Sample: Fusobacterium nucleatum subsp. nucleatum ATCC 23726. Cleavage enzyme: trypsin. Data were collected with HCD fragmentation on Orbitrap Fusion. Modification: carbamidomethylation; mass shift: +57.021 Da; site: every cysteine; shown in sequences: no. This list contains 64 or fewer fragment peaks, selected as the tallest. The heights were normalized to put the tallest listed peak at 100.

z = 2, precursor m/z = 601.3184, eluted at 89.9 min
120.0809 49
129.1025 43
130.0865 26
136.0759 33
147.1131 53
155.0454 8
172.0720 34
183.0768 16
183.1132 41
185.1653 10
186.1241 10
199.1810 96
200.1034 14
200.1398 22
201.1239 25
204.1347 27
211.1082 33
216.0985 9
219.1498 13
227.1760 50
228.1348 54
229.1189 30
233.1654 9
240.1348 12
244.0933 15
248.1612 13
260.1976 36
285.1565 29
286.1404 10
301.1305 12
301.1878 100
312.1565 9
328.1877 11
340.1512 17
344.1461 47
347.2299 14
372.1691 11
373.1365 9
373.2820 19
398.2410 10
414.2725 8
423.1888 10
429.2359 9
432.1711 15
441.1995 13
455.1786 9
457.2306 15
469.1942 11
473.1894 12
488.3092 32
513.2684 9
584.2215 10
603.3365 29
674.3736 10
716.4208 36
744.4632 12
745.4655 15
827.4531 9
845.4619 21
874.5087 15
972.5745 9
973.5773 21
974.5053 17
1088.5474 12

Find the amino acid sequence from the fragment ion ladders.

Charge 2+ and m/z 601.3184 put the neutral mass of the precursor at 1200.622 Da.

y series | from C-terminus | start H2O + H+ (19.018):
y1 147.1131: +128.0953 = K
y2 260.1976: +113.0845 = L/I
y3 373.2820: +113.0844 = L/I
y4 488.3092: +115.0272 = D
y5 603.3365: +115.0273 = D
y6 716.4208: +113.0843 = L/I
y7 845.4619: +129.0411 = E
y8 974.5053: +129.0434 = E
y9 1088.5474: +114.0421 = N
Between the last y ion and the whole peptide (MH+): 113.08 = L/I

Spectrum assigned to LNEELDDLLK (calc. 1200.624 Da). Note that the steps do not separate L from I.

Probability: 0.99
Fragment matches:
* 147.1131 = y1
* 260.1976 = y2
* 373.2820 = y3
* 488.3092 = y4
* 603.3365 = y5
* 716.4208 = y6
* 845.4619 = y7
* 974.5053 = y8
* 1088.5474 = y9
* 228.1348 = b2
* 129.1025 = y1-H2O
* 130.0865 = y1-NH3
* 827.4531 = y7-H2O
* 211.1082 = b2-NH3
* 340.1512 = b3-NH3
* 469.1942 = b4-NH3
* 200.1398 = a2
* 344.1461 = int. LDD
* 373.1365 = int. NEE
* 457.2306 = int. LDDL
* 473.1894 = int. ELDD